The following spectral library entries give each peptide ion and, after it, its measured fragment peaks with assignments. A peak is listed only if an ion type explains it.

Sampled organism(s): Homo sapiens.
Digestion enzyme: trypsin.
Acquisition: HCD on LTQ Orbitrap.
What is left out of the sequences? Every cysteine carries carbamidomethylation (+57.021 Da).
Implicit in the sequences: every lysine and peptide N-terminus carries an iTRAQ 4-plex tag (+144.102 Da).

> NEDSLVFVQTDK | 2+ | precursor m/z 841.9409
120.081 8 Imm-F
145.109 20 whole tag
173.128 2 internal-SL-CO
183.112 1 internal-SL-H2O
201.123 2 internal-SL
231.156 2 a1
259.152 12 b1
274.188 4 y1-NH3
291.214 100 y1
360.200 6 a2
371.169 1 b2-NH3
388.194 12 b2
388.227 1 y2-H2O
406.241 16 y2
485.211 3 b3-H2O
486.195 2 b3-NH3
489.278 4 y3-H2O
503.221 77 b3
507.288 27 y3
562.255 3 a4
572.243 15 b4-H2O
590.253 22 b4
617.338 10 y4-H2O
618.320 17 y4-NH3
635.348 16 y4
675.343 10 a5
685.326 26 b5-H2O
703.337 19 b5
734.415 18 y5
774.411 2 a6
802.405 21 b6
832.933 1 precursor-H2O^2
833.438 2 precursor-NH3^2
881.483 10 y6
949.474 3 b7
980.547 4 y7
ID confidence: near certain, 99%

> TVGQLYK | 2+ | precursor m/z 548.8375
136.075 10 Imm-Y
145.108 44 whole tag
218.166 20 a1
246.159 9 b1
274.188 4 y1-NH3
291.216 100 y1
345.228 4 b2
402.248 12 b3
454.280 78 y2
502.313 8 a4
530.307 32 b4
539.830 11 precursor-H2O^2
540.324 15 precursor-NH3^2
567.365 27 y3
643.392 11 b5
678.399 7 y4-NH3
695.422 4 y4
752.444 38 y5
851.512 14 y6
ID confidence: near certain, 99%

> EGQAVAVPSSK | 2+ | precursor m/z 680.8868
145.109 47 whole tag
242.149 3 internal-AVA
246.157 17 a1
274.152 26 b1
274.187 4 y1-NH3
291.215 100 y1
544.325 10 y4-H2O
562.332 69 y4
601.341 4 a5
612.310 4 b5-NH3
629.337 29 b5
661.400 23 y5
671.882 9 precursor-H2O^2
672.378 23 precursor-NH3^2
683.350 3 b6-NH3
700.375 37 b6
732.436 11 y6
799.444 11 b7
ID confidence: near certain, 99%

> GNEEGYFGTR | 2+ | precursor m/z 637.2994
112.086 20 Imm-R-NH3
120.081 48 Imm-F
136.076 78 Imm-Y
145.109 98 whole tag
158.092 30 y1-NH3
174.134 20 a1
175.119 51 y1
202.129 29 b1
316.174 41 b2
333.187 16 y3
417.221 42 a3
427.206 11 b3-H2O
445.215 100 b3
463.229 27 y4-NH3
480.257 36 y4
546.265 12 a4
574.259 47 b4
628.294 33 precursor-H2O^2
628.793 41 precursor-NH3^2
631.279 49 b5
643.319 22 y5
683.318 11 y6-NH3
700.341 96 y6
766.349 26 a6
794.346 21 b6
829.385 34 y7
ID confidence: near certain, 99%

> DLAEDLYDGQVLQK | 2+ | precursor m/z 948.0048
136.076 18 Imm-Y
158.092 4 internal-GQ-CO
186.087 4 internal-GQ
245.077 5 internal-ED
260.140 38 b1
279.098 4 internal-YD
291.217 69 y1
345.227 7 a2
373.223 23 b2
401.265 27 y2-H2O
402.249 70 y2-NH3
416.265 7 a3
419.275 19 y2
444.259 40 b3
532.361 58 y3
545.305 5 a4
573.304 26 b4
631.430 21 y4
670.316 5 b5-H2O
688.329 100 b5
801.413 17 b6
816.510 27 y6
931.531 6 y7
ID confidence: near certain, 99%

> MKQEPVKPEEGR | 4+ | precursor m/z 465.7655
145.109 53 whole tag
158.092 18 y1-NH3
175.119 26 y1
199.108 6 internal-EP-CO
215.114 7 y2-NH3
227.103 10 internal-EP
232.141 52 y2
274.678 7 b2^2
276.151 4 b1
338.707 51 b3^2
343.172 5 y3-H2O
361.183 29 y3
370.258 9 internal-KP
372.274 9 internal-VK
394.716 6 b4-NH3^2
401.267 13 internal-KQ
403.229 98 b4^2
425.261 16 b7^3
425.596 23 b7^3 13C
430.241 26 y6^2
451.755 33 b5^2
461.264 7 precursor-H2O^4
461.513 24 precursor-NH3^4
461.761 31 precursor-NH3^4 13C
469.327 20 internal-PVK
472.214 4 y4-H2O
479.778 10 y7^2
490.226 9 y4
500.627 7 b9^3
500.961 10 b9^3 13C
501.292 12 b6^2
528.303 82 y8^2
528.971 12 y11^3
543.643 6 b10^3
543.975 9 b10^3 13C
544.312 11 b10^3 13C2
583.818 7 y9-H2O^2
584.318 7 y9-NH3^2
587.279 100 y5
676.409 8 b3
805.449 8 b4
824.466 6 internal-PVKPEE
859.479 5 y6
ID confidence: near certain, 99%